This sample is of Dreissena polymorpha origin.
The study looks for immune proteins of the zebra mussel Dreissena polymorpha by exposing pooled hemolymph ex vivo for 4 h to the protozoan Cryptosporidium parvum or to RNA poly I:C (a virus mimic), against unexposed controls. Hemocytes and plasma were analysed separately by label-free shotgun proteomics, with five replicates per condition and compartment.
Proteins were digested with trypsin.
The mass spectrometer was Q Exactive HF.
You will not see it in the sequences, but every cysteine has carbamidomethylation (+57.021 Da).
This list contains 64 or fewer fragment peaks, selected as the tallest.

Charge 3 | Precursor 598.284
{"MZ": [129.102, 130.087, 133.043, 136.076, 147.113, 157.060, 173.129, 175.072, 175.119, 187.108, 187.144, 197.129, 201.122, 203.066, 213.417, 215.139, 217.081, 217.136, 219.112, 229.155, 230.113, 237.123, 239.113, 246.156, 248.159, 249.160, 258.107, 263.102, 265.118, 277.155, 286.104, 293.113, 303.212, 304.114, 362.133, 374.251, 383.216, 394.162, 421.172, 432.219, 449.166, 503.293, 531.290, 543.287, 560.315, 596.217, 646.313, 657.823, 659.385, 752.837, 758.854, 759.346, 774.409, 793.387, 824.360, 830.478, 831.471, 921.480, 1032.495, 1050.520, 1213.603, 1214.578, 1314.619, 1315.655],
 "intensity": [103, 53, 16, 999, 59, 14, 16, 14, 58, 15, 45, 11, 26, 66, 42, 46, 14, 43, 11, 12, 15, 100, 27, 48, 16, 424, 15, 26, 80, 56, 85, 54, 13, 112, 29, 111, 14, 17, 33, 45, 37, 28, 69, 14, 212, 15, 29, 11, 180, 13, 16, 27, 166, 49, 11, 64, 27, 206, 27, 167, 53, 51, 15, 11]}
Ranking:
#1 YLSDTYEFDVGEARK, probability 99%
Modifications: none; Formula: C80H117N19O28; Monoisotopic mass: 1791.8315 Da; From protein: Tr-type G domain-containing protein (DPMN_107685, A0A9D4K7C8); Position in protein: 628-642; Organism: Dreissena polymorpha
Marked peaks: {"129.102": "y1-H2O", "130.087": "y1-NH3", "136.076": "immonium Y", "147.113": "y1", "173.129": "internal LS-CO", "175.072": "internal SD-CO", "201.122": "internal LS", "203.066": "internal SD", "217.081": "internal DT", "237.123": "internal TY-CO", "249.160": "a2", "258.107": "internal GEA", "263.102": "internal FD", "265.118": "internal TY", "277.155": "b2", "286.104": "internal SDT-H2O", "293.113": "internal YE", "303.212": "y2", "304.114": "internal SDT", "374.251": "y3", "394.162": "internal TYE", "503.293": "y4", "543.287": "y5-NH3", "560.315": "y5", "657.823": "y11^2", "659.385": "y6", "758.854": "y13^2", "774.409": "y7", "921.480": "y8", "1050.520": "y9", "1213.603": "y10", "1314.619": "y11"}